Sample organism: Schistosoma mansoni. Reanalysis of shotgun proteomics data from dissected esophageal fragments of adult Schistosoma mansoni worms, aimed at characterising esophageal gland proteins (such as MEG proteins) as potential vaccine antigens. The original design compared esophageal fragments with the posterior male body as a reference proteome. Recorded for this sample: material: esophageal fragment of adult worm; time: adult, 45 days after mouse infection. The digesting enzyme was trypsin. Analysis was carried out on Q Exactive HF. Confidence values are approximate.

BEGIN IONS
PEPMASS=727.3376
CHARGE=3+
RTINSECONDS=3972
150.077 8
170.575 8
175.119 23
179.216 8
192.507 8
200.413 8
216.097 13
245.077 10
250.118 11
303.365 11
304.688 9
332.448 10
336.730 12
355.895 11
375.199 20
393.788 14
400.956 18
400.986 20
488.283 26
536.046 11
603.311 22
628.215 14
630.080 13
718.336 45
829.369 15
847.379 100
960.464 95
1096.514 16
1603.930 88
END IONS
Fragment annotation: y1+ +R = 175.119, y3+ +AE = 375.199, y4+ +I = 488.283, y5+ +D = 603.311, y6+ +D = 718.336, y7+ +E = 847.379, y8+ +L = 960.464, y7-H2O+ = 829.369, a2+ = 250.118, internal SQ = 216.097, internal DE = 245.077
Likeliest peptide: NYESQIQDEILEDDIAER
ID confidence: 0.90
Calculated monoisotopic mass: 2178.9917 Da; Precursor error: -0.3 ppm; Bonds covered: 7 of 17; Protein match: Titin (A0A5K4F423); Residues: 7710-7727; Species: Schistosoma mansoni; Neutral mass: 2178.991 Da; Order not shown by the fragments: N1-I10, A16-E17